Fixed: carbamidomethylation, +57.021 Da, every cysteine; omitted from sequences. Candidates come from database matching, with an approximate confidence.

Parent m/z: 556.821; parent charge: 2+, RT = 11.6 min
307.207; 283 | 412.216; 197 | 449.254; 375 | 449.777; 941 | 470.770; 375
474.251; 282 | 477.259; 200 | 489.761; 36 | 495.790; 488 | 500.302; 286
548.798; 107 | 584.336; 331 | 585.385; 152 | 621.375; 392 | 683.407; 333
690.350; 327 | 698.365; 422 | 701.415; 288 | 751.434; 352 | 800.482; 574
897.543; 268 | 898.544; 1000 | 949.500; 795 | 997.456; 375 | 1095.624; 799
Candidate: NTPVVKPETK
Estimated probability: 90%
Molecular formula: C49H85N13O16 | Monoisotopic mass: 1111.6237 Da | Matched intensity: 28% | Bond coverage: 3 of 9 | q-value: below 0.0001 | From protein: Outer membrane transport energization protein TonB (SAMN05444388_103444, A0A1M5LF65) | Position in protein: 116-125 | Protein's organism: Flavobacterium johnsoniae | Neutral mass: 1111.627 Da | Residues whose order the peaks leave open: N1-P3, V5-K6, P7-K10
Peak annotations:
m/z 474.251: y_4
m/z 701.415: y_6 +VK
m/z 800.482: y_7 +V
m/z 412.216: b_4
m/z 584.336: y_5-H2O
m/z 683.407: y_6-H2O
m/z 949.500: b_9-NH3

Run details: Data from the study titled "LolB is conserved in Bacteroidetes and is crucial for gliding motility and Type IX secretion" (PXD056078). Taxon: Flavobacterium johnsoniae. Protein cleavage by trypsin. Measurements were performed with timsTOF Pro as the instrument.